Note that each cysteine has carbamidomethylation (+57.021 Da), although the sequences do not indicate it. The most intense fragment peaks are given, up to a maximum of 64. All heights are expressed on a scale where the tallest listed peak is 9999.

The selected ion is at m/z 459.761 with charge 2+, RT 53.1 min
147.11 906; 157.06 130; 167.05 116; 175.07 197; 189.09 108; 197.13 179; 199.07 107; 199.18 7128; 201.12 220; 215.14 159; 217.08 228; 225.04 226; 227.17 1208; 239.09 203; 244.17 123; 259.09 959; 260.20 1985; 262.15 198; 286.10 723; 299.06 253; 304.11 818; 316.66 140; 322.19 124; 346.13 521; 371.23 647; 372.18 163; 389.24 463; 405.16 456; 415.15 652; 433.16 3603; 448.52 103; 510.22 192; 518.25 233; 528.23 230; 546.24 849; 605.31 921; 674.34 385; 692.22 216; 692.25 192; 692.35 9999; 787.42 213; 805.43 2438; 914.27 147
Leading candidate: IISSEEIK (firm, 99%)
Chemical formula: C40H71N9O15 | Monoisotopic mass: 917.5070 Da | Bonds covered: 6 of 7 | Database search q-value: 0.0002 | Protein match: DNA gyrase subunit B (gyrB, A0A150WQR5) | Protein's organism: Bdellovibrio bacteriovorus | Order taken from the database: S4-E5
Annotation: 147.11 y1 | 157.06 SS-H2O internal | 175.07 SS internal | 189.09 SE-CO internal | 199.07 SE-H2O internal | 199.18 a2 | 201.12 IS internal | 217.08 SE internal | 227.17 b2 | 259.09 EE internal | 260.20 y2 | 286.10 SSE-H2O internal | 304.11 SSE internal | 346.13 SEE internal | 371.23 y3-H2O | 372.18 EEI internal | 389.24 y3 | 433.16 SSEE internal | 605.31 y5 | 674.34 y6-H2O | 692.35 y6 | 787.42 y7-H2O | 805.43 y7

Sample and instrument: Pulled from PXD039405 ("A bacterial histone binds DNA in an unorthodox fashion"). The sample: organism: Bdellovibrio bacteriovorus; material: cells; extract: whole cell extract; method: Q Exactive, HCD, 120 min gradient. Protein digestion was performed with trypsin. The data were collected using HCD fragmentation.